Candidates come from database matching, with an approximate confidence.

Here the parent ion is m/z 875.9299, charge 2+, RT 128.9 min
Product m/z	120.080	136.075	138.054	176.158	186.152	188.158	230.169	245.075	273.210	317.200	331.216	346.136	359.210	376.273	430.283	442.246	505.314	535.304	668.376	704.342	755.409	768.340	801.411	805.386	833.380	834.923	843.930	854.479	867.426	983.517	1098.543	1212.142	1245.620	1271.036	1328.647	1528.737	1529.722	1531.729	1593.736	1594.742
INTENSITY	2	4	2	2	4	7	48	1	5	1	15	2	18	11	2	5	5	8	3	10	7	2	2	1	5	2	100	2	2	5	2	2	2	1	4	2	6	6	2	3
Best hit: (tmt)-EM(ox)FDEVSYEK(tmt)
Confidence in the match: 99%
Mods: a TMT 6/10/11-plex tag on the N-terminus, oxidation on M2 and a TMT 6/10/11-plex tag on K10
Formula: C72[13C]8H121N13[15N]2O26S
Monoisotopic mass: 1749.8537 Da
Mass error: -4.8 ppm
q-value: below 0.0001
Protein match: Endoplasmic reticulum aminopeptidase 1 (Erap1, Q9JJ22)
Protein's organism: Rattus norvegicus
Observed mass: 1749.845 Da
Identified fragments:
m/z 120.080: immonium F
m/z 136.075: immonium Y
m/z 230.169: intact tag
m/z 331.216: a1
m/z 359.210: b1
m/z 376.273: y1
m/z 442.246: b2-CH4SO
m/z 505.314: y2
m/z 668.376: y3
m/z 704.342: b4-CH4SO
m/z 755.409: y4
m/z 768.340: b4
m/z 833.380: b5-CH4SO
m/z 843.930: p-CH4SO(2+)
m/z 854.479: y5
m/z 983.517: y6
m/z 1098.543: y7
m/z 1245.620: y8
m/z 1328.647: y9-CH4SO

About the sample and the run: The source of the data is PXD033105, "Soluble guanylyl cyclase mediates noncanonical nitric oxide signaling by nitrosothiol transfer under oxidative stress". The study covers Mus musculus and Rattus norvegicus. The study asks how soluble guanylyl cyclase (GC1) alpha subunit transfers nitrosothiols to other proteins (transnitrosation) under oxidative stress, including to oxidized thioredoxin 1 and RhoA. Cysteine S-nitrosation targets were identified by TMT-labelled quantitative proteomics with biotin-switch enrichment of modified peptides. Proteins were digested with trypsin. Run on Q Exactive HF.